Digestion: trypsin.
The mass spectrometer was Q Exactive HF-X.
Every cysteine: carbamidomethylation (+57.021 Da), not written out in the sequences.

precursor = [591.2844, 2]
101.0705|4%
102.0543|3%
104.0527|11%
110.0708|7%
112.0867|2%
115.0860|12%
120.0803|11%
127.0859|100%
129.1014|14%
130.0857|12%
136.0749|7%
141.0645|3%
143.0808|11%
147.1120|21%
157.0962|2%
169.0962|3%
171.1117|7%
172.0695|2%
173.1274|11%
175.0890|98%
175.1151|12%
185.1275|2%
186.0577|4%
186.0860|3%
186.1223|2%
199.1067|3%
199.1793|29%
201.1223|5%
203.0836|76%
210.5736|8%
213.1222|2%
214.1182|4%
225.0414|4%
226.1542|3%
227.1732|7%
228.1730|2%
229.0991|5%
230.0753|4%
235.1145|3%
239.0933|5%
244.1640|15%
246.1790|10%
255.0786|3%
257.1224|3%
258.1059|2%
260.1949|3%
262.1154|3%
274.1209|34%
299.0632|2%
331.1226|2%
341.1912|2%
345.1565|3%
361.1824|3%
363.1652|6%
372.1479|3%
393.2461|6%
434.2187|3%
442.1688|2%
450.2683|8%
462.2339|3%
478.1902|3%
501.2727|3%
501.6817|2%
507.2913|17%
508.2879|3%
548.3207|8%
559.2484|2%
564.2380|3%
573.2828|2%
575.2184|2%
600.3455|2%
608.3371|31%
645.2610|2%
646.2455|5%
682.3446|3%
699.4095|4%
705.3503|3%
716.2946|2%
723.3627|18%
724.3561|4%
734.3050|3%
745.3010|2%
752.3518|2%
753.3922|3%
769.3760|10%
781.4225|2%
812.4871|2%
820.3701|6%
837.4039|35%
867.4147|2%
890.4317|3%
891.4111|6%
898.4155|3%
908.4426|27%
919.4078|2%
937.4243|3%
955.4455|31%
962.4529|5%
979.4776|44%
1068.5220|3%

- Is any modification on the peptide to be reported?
  No modification to report.

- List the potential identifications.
  AMAANDTGGFVK (99%)

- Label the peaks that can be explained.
  y1 147.1120, y2 246.1790, y3 393.2461, y4 450.2683, y5 507.2913, y6 608.3371, y7 723.3627, y8 837.4039, y9 908.4426, y10 979.4776, b2 203.0836, b3 274.1209, b4 345.1565, y1-H2O 129.1014, y1-NH3 130.0857, y7-H2O 705.3503, y9-H2O 890.4317, y9-NH3 891.4111, y10-NH3 962.4529, b5-NH3 442.1688, a2 175.0890, int. AA-CO 115.0860, int. AA 143.0808, int. AN 186.0860, int. ND 230.0753, int. AAN 257.1224, int. GGF 262.1154, int. NDT 331.1226, int. GGFV 361.1824, int. TGGF 363.1652, int. AAND 372.1479, imm. M 104.0527, imm. F 120.0803
Probably co-isolated: LIGESSGTVYR/2 at m/z 591.31, with b2 227.1732, y6 682.3446, y7 769.3760, y8 898.4155, y9 955.4455, y10 1068.5220